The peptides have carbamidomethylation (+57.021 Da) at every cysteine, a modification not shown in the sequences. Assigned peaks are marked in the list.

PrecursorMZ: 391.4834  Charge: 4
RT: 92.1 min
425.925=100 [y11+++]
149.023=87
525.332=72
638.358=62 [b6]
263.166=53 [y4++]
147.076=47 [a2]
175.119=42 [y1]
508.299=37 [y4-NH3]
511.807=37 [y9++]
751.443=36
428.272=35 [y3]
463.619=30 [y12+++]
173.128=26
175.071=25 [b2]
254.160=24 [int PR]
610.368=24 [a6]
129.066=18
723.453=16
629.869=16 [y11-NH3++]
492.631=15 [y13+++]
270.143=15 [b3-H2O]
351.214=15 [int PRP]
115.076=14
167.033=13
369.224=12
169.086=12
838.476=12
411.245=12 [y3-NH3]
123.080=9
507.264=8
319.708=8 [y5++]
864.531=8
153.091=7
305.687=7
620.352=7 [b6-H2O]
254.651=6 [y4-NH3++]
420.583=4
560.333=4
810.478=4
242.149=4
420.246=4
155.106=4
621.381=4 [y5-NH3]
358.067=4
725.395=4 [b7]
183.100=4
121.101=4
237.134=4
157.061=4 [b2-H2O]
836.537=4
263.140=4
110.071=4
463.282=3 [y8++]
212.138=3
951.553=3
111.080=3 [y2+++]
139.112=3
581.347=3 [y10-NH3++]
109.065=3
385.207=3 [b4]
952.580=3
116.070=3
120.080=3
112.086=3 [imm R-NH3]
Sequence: SSLPRPSSILPPRR
Match confidence: 0.99
Chemical formula: C68H119N23O19
Intensity explained: 60%
Cleavages seen: 12 of 13
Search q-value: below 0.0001

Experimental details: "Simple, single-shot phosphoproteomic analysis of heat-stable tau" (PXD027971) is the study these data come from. The study covers Macaca mulatta and Rattus norvegicus. Conditions of this sample: material: dorsolateral prefrontal cortex; time: 7 years of age; age group: young; extract: heat-stable fraction, total lysate (unenriched). Digested with trypsin. Spectrometer: Q Exactive.